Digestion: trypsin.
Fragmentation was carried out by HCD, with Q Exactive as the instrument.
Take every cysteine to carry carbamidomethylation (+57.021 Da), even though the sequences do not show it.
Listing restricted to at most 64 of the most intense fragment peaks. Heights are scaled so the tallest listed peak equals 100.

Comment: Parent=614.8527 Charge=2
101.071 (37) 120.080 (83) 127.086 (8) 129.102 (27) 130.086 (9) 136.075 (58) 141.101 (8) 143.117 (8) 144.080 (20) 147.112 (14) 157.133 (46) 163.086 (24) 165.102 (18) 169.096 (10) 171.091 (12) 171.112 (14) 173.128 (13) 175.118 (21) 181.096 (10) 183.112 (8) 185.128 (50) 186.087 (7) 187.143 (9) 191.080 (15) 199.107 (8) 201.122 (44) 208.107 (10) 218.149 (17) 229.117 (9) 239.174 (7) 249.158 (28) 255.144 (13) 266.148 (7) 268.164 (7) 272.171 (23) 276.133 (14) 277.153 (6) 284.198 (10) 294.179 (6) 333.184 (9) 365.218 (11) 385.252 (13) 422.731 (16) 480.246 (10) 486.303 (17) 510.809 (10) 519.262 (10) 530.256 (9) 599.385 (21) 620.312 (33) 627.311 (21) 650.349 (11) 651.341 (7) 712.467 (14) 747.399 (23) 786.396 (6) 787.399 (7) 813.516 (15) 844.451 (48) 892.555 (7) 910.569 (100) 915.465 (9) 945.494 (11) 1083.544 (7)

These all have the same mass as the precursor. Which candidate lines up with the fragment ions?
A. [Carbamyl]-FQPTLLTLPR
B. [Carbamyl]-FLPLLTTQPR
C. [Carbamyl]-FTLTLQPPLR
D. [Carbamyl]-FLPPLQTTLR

A - [Carbamyl]-FQPTLLTLPR. Series b and y, matched ions: 10 for A, 3 for B, 5 for C and 2 for D.

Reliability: highly likely, 90%
Labelled peaks: Imm-Q at 101.071, Imm-F at 120.080, a1 at 163.086, y1 at 175.118, b1 at 191.080, y2-NH3 at 255.144, y2 at 272.171, y3 at 385.252, y4 at 486.303, y9-H2O 2+ at 510.809, y5 at 599.385, y6 at 712.467, y7 at 813.516, b7 at 844.451, y8-H2O at 892.555, y8 at 910.569